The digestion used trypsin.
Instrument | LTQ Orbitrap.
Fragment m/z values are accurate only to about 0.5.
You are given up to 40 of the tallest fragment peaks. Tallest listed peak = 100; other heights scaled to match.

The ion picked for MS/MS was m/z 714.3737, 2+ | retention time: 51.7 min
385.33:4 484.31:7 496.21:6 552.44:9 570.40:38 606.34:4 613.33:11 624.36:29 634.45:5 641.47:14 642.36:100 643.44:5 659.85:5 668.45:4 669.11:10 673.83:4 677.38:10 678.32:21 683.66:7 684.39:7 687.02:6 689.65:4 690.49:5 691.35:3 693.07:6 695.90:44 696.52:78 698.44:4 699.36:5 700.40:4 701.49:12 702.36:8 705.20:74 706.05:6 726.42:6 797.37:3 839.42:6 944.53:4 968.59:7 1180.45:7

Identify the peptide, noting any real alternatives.
AATSEEILEVHTK (prob. 0.99)

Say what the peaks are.
385.33  y3
484.31  y4
613.33  y5
641.47  b12(2+)
684.39  b7-H2O
702.36  b7
705.20  precursor-H2O(2+)
726.42  y6
797.37  b8-H2O
839.42  y7
944.53  b9
968.59  y8
1180.45  b11

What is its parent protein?
Histone deacetylase HDA1 (HDA1, P53973), residues 125 to 137.

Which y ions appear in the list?
y3, y4, y5, y6, y7 and y8.

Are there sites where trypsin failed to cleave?
Count: 0.

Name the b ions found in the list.
b7, b9, b11 and b12.